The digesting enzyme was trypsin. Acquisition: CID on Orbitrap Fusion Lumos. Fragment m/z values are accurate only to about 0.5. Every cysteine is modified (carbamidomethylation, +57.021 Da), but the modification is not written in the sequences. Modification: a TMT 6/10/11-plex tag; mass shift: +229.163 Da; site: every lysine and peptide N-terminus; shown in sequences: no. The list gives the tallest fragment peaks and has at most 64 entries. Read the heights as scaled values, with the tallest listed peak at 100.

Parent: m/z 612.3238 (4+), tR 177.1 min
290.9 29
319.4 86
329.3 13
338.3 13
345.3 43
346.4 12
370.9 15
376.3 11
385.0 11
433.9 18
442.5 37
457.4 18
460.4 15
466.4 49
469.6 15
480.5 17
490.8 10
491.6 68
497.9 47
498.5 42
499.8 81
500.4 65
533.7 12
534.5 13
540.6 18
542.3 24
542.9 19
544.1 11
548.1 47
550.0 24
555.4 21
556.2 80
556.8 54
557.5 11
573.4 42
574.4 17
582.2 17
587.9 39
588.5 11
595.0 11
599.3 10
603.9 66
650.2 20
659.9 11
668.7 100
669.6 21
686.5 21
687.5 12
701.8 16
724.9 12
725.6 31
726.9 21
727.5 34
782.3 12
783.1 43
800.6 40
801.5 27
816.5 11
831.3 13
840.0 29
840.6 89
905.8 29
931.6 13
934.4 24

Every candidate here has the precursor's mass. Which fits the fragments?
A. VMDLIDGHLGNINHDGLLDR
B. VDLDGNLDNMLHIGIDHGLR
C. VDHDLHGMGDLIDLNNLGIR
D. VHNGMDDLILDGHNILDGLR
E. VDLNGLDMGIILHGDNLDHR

The answer is D. b and y ions that find a matching peak: 7 for A, 8 for B, 9 for C, 29 for D and 9 for E.

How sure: 0.99
Peak annotations: {"668.7": "y12(2+)", "319.4": "b4(2+)", "499.8": "b7(2+)", "466.4": "b2", "497.9": "y9(2+)", "345.3": "y3", "573.4": "y5", "800.6": "y7", "587.9": "b14(3+)", "442.5": "b6(2+)", "290.9": "b3(2+)", "840.0": "y15(2+)", "905.8": "y16(2+)", "934.4": "y17(2+)", "555.4": "y10(2+) or y5-H2O", "686.5": "y6", "726.9": "b11(2+)", "574.4": "y5 iso1", "460.4": "y4", "329.3": "b1", "724.9": "y13(2+)", "687.5": "y6 iso1", "385.0": "b5(2+)"}